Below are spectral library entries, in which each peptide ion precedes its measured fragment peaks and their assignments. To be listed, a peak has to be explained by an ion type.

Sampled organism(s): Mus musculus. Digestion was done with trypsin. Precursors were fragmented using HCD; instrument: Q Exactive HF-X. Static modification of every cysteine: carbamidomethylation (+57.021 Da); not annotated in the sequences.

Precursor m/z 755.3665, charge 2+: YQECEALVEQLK
```text
101.0717 / 21 "Q immonium"
102.0553 / 18 "E immonium"
129.1025 / 67 "y1-H2O"
130.0864 / 9 "y1-NH3"
133.0432 / 11 "C(cam) immonium"
136.0759 / 100 "Y immonium"
147.1131 / 14 "y1"
260.1967 / 10 "y2"
275.1034 / 18 "b2-NH3"
292.1299 / 50 "b2"
421.1705 / 12 "b3"
517.3003 / 22 "y4"
616.3689 / 24 "y5"
729.4535 / 13 "y6"
800.4944 / 18 "y7"
1089.5637 / 28 "y9"
1218.6071 / 50 "y10"
```
Match confidence: very strong

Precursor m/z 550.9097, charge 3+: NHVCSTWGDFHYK
```text
110.0716 / 20 "H immonium"
120.0811 / 8 "F immonium"
129.1024 / 13 "y1-H2O"
130.0863 / 6 "y1-NH3"
133.0432 / 4 "C(cam) immonium"
136.0759 / 18 "Y immonium"
147.1130 / 9 "y1"
159.0918 / 100 "W immonium"
224.1146 / 3 "a2"
235.0831 / 10 "b2-NH3"
252.1091 / 29 "b2"
260.1057 / 3 "internal VC"
285.1349 / 6 "internal FH"
297.6567 / 4 "y4^2"
301.1298 / 4 "internal HY"
310.1765 / 12 "y2"
334.1503 / 4 "b3-NH3"
341.1425 / 7 "b6-H2O^2"
351.1777 / 25 "b3"
383.6797 / 7 "y6^2"
447.2344 / 11 "y3"
448.1847 / 3 "internal VCST"
457.1830 / 13 "internal GDFH"
468.2061 / 15 "y7-NH3^2"
476.7189 / 4 "y7^2"
494.1785 / 5 "b4-NH3"
511.2073 / 19 "b4"
580.2292 / 12 "b5-H2O"
594.3036 / 20 "y4"
598.2377 / 10 "b5"
681.2739 / 21 "b6-H2O"
699.2872 / 15 "b6"
709.3293 / 10 "y5"
766.3520 / 60 "y6"
952.4313 / 24 "y7"
```
Match confidence: very strong

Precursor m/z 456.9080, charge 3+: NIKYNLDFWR
```text
120.0811 / 48 "F immonium"
129.1128 / 4 "R immonium"
136.0760 / 16 "Y immonium"
158.0925 / 4 "y1-NH3"
159.0919 / 14 "W immonium"
175.1192 / 41 "y1"
200.1394 / 56 "a2"
201.1236 / 7 "internal LD-CO"
228.1345 / 11 "b2"
229.1181 / 3 "internal LD"
242.1844 / 4 "internal IK"
254.6365 / 10 "y3^2"
278.1126 / 10 "internal YN"
339.2033 / 16 "b3-NH3"
344.1695 / 12 "y2-NH3"
361.1974 / 47 "y2"
391.1968 / 5 "internal YNL"
406.2093 / 5 "internal KYN"
501.2798 / 3 "b4-H2O"
502.2663 / 9 "b4-NH3"
508.2674 / 100 "y3"
519.2936 / 10 "b4"
562.7798 / 9 "y8-NH3^2"
571.2897 / 20 "y8^2"
605.2759 / 11 "y4-H2O"
616.3110 / 8 "b5-NH3"
623.2939 / 87 "y4"
633.3413 / 23 "b5"
736.3764 / 11 "y5"
850.4174 / 16 "y6"
996.4642 / 4 "y7-NH3"
1013.4794 / 19 "y7"
```
Match confidence: very strong